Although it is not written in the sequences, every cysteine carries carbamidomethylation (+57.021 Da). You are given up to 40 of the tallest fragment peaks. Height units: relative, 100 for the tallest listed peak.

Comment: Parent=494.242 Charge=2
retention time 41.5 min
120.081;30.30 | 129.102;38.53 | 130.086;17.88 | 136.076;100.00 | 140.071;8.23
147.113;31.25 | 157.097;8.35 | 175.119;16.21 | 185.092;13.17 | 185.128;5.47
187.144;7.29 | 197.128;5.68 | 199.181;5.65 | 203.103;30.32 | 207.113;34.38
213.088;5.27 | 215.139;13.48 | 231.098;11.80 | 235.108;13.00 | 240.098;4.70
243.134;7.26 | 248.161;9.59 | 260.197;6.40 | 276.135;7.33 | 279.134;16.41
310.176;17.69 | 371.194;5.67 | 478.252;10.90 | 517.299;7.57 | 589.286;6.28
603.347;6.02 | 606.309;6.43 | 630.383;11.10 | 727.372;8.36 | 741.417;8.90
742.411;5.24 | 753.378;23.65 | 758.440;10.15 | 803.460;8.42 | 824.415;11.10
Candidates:
- YAFQTETK (confidence 0.99)
Calculated mass: 986.4709 Da; Bond coverage: 6 of 7; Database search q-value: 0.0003; Stretches of unproven order: T5-E6
Interpreted peaks:
120.08  Imm-F
129.10  y(1)-H2O
130.09  y(1)-NH3
136.08  Imm-Y
147.11  y(1)
203.10  TE-CO internal
207.11  a(2)
213.09  TE-H2O internal
231.10  TE internal
235.11  b(2)
248.16  y(2)
276.14  FQ internal
478.25  y(4)
589.29  y(5)-NH3
606.31  y(5)
753.38  y(6)
824.42  y(7)

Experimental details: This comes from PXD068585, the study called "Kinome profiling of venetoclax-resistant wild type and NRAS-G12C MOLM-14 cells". Organism: Homo sapiens. Sample conditions: strain: MOLM-14; material: cells; genotype: NRAS G12C; extract: multiplexed kinase inhibitor bead enrichment. Proteins were cut into peptides with trypsin. The measurements used Q Exactive HF as the mass spectrometer and HCD for fragmentation.